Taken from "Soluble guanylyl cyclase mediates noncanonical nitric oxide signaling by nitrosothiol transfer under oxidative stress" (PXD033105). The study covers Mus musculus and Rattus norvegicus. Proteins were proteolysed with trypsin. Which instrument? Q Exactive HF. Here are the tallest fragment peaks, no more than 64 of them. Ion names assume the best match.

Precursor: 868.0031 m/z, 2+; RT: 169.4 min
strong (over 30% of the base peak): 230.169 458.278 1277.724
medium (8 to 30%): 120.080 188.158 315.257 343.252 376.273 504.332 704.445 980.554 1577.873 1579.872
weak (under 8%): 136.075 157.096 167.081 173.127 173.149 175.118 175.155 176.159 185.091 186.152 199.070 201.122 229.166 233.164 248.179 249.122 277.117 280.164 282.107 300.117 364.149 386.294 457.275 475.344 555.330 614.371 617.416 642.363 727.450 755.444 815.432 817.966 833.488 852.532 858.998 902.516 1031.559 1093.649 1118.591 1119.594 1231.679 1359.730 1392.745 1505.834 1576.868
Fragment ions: 376.27 y1 +K[TMT6plex], 504.33 y2 +Q, 617.42 y3 +L, 704.45 y4 +S, 833.49 y5 +E, 980.55 y6 +F, 1093.65 y7 +I, 1277.72 y9 +PS, 1392.75 y10 +D, 343.25 b1 +[TMT6plex]-L, 458.28 b2 +D, 555.33 b3 +P, 642.36 b4 +S, 755.44 b5 +I, 902.52 b6 +F, 1031.56 b7 +E, 1118.59 b8 +S, 1231.68 b9 +L, 1359.73 b10 +Q, 315.26 a1, 614.37 a4, 727.45 a5, 859.00 precursor-H2O++, 157.10 int(PS-CO), 167.08 int(PS-H2O), 173.13 int(SI-CO), 185.09 int(PS), 201.12 int(SI), 249.12 int(FE-CO), 277.12 int(FE), 282.11 int(DPS-H2O), 300.12 int(DPS), 364.15 int(FES), 120.08 immonium F, 230.17 tag ion, 1119.59 b8 isotope
ID: [TMT6plex]-LDPSIFESLQK[TMT6plex] (0.99)
Modifications: a TMT 6/10/11-plex tag on the N-terminus and a TMT 6/10/11-plex tag on K11; Precursor mass error: -3.0 ppm; Share of listed intensity explained: 83%; Neutral mass: 1733.992 Da